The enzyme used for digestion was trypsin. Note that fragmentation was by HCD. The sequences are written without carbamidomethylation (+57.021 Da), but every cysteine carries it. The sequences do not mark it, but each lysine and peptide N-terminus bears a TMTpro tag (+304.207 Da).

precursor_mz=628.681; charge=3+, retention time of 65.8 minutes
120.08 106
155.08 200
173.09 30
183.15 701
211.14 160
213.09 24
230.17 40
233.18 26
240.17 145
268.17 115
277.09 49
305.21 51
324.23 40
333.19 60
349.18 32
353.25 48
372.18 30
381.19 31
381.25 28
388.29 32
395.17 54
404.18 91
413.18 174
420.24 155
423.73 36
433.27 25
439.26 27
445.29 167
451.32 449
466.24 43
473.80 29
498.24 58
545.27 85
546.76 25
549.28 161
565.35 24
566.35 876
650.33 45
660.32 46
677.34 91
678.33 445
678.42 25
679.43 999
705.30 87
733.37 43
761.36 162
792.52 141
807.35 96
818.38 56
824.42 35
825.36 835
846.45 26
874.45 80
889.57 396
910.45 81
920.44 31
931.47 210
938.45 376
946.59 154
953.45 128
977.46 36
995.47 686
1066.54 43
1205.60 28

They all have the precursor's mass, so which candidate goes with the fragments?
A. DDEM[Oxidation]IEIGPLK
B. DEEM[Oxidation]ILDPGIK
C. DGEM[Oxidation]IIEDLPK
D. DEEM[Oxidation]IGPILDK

Answer D: DEEM[Oxidation]IGPILDK. The b and y ion matches total 2 for A, 8 for B, 3 for C and 15 for D.

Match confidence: 99%
Assignments: {"y1+": 451.32, "y2+": 566.35, "y3+": 679.43, "y4+": 792.52, "y5+": 889.57, "y5++": 445.29, "y6+": 946.59, "y6++": 473.80, "b1+": 420.24, "b2+": 549.28, "b3+": 678.33, "b4+": 825.36, "b5+": 938.45, "b6+": 995.47, "b8+": 1205.60, "b3-H2O+": 660.32, "b4-CH4SO+": 761.36, "b4-H2O+": 807.35, "b5-CH4SO+": 874.45, "b5-H2O+": 920.44, "b6-CH4SO+": 931.47, "b6-H2O+": 977.46, "a3+": 650.33, "a5+": 910.45, "GP internal": 155.08, "PI-CO internal": 183.15, "PI internal": 211.14, "IGP internal": 268.17, "EM[Oxidation] internal": 277.09, "PIL internal": 324.23, "IGPI internal": 381.25, "PILD internal": 439.26, "whole tag": 305.21}